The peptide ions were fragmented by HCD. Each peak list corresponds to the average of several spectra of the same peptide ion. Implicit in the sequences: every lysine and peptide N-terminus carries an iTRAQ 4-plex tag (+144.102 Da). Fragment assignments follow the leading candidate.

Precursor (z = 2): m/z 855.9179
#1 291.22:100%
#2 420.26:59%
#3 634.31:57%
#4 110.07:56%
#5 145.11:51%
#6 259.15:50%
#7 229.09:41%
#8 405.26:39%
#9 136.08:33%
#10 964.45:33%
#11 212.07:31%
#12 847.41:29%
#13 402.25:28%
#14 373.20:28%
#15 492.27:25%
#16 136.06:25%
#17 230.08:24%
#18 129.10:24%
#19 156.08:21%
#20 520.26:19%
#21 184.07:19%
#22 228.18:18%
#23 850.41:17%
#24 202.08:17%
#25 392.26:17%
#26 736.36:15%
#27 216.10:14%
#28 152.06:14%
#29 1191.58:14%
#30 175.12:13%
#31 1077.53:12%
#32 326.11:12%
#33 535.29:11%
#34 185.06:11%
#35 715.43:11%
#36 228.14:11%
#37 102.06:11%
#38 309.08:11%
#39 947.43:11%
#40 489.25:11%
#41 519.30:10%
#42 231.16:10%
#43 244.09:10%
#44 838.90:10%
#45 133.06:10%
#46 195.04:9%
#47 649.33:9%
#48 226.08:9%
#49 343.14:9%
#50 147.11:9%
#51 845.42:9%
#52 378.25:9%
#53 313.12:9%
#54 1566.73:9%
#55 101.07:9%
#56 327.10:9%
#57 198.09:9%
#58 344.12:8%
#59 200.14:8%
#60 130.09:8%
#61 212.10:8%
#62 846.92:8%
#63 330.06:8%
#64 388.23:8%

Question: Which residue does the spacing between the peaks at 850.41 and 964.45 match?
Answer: That is a gap of 114.04, so it matches asparagine (N) (residue mass 114.04).

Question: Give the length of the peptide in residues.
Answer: Length: 12 residues.

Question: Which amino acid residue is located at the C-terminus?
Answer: Lysine [K].

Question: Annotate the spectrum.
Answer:
* 291.22 = y1 +K
* 420.26 = y2 +E
* 535.29 = y3 +D
* 649.33 = y4 +N
* 736.36 = y5 +S
* 850.41 = y6 +N
* 964.45 = y7 +N
* 1077.53 = y8 +I
* 1191.58 = y9 +N
* 259.15 = b1 +N
* 373.20 = b2 +N
* 520.26 = b3 +F
* 634.31 = b4 +N
* 402.25 = y2-H2O
* 947.43 = y7-NH3
* 231.16 = a1
* 492.27 = a3
* 846.92 = precursor-H2O^2+
* 847.41 = precursor-NH3^2+
* 184.07 = int(NS-H2O)
* 200.14 = int(NI-CO)
* 202.08 = int(NS)
* 228.14 = int(NI)
* 229.09 = int(NN)
* 230.08 = int(ND)
* 489.25 = int(NFNI)
* 102.06 = imm(E)
* 145.11 = whole tag

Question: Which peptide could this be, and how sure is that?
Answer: NNFNINNSNDEK - 0.99

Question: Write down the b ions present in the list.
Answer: b1, b2, b3 and b4.

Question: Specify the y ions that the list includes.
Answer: y1, y2, y3, y4, y5, y6, y7, y8 and y9.

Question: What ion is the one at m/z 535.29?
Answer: It is y3 at m/z 535.29: the last 3 residues (DEK), charge 1+.